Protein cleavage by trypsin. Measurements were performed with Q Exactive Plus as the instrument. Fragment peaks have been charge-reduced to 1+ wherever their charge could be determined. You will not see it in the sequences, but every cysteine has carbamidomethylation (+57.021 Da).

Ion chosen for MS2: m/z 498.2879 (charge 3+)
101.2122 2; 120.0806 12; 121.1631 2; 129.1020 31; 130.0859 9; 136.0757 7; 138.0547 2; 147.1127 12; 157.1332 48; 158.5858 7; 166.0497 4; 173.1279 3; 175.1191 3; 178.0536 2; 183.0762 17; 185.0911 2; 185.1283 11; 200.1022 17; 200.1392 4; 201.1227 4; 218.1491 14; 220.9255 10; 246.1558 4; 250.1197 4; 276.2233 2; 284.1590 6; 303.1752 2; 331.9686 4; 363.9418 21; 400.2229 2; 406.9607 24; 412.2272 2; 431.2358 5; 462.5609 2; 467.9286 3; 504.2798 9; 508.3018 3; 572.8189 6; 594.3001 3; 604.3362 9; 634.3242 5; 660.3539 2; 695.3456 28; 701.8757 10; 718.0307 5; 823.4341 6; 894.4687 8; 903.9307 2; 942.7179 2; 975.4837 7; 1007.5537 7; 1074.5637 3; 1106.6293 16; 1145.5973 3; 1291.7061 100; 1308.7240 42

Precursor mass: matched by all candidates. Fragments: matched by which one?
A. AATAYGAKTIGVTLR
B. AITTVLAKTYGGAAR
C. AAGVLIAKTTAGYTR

Answer B: AITTVLAKTYGGAAR. Looking at matched b and y ions, we get 1 for A, 14 for B and 2 for C.

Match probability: 99%
Fragment ions: immonium Y = 136.0757, a2 = 157.1332, internal-TV-CO = 173.1279, y1 = 175.1191, b2 = 185.1283, internal-GAA = 200.1022, internal-AK = 200.1392, internal-TV = 201.1227, y2 = 246.1558, y8(2+) = 412.2272, y5 = 431.2358, y10(2+) = 504.2798, y6 = 594.3001, y12(2+) = 604.3362, y7 = 695.3456, y8 = 823.4341, y9 = 894.4687, y10 = 1007.5537, y11 = 1106.6293, y13-NH3 = 1291.7061, y13 = 1308.7240